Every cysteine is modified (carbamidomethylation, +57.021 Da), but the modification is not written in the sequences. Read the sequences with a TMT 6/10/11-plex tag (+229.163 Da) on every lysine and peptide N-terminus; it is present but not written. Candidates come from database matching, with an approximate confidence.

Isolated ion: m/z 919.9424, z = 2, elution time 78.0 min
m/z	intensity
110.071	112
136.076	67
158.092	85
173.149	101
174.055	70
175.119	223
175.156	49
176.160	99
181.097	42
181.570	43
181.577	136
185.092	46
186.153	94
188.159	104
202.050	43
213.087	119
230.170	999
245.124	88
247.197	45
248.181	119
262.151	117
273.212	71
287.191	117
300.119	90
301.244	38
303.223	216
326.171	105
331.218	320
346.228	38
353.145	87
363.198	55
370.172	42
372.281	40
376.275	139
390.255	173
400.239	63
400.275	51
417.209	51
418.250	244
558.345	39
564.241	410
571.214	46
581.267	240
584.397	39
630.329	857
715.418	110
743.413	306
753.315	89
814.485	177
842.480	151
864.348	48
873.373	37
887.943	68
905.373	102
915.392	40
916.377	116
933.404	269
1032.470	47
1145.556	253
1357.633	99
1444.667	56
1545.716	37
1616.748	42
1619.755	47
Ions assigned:
230.170,intact tag
630.329,b(4)
564.241,y(4)-NH3
331.218,b(1)
743.413,b(5)
933.404,y(8)-CH4SO
1145.556,y(10)-CH4SO
418.250,b(2)
581.267,y(4)
175.119,y(1)
303.223,a(1)
814.485,a(6)
390.255,a(2)
842.480,b(6)
213.087,int PD
262.151,y(2)
715.418,a(5)
326.171,int PDL
1357.633,y(12)-CH4SO
300.119,int SPD
753.315,y(6)
245.124,y(2)-NH3
158.092,y(1)-NH3
887.943,prec-CH4SO++
400.239,b(2)-H2O
1444.667,y(13)-CH4SO
363.198,y(3)
1032.470,y(9)-CH4SO
185.092,int SP
Ranked matches: {"TSPDLVPM[+15.9949]GDW[+31.9898]TSR": "85%", "other": "15%"}
Bond coverage: 10 of 13 | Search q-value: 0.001 | Precursor neutral mass: 1837.870 Da

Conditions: Sample origin: Mus musculus. The sample: strain: C57BL/6J background; material: hippocampus; time: postnatal day 20; extract: total proteome (phospho-enrichment flow-through), high-pH reversed-phase fraction; tmt mix: 5 control and 5 Ndr1/2 double knockout hippocampi; fraction: high-pH fraction 4. enzyme=trypsin. These are HCD spectra acquired on Orbitrap Eclipse.